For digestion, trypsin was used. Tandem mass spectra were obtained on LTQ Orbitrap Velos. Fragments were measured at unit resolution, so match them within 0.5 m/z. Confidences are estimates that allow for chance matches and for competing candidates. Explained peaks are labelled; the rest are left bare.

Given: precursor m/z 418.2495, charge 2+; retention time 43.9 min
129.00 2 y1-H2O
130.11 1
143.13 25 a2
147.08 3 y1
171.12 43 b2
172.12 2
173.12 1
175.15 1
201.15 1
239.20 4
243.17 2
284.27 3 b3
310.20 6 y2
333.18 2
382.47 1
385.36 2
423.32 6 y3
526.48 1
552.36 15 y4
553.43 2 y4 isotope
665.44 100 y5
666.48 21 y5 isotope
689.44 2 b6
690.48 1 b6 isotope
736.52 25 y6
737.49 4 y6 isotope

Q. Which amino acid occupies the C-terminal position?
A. K, lysine.

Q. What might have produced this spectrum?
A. {"VALELYK": 0.99}

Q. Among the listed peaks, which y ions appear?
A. y1, y2, y3, y4, y5 and y6.

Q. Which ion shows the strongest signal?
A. The signal at m/z 665.44 is annotated y5: the last 5 residues (LELYK), charge 1+.

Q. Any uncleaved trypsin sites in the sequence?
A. Zero missed sites.

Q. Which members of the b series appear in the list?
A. b2, b3 and b6.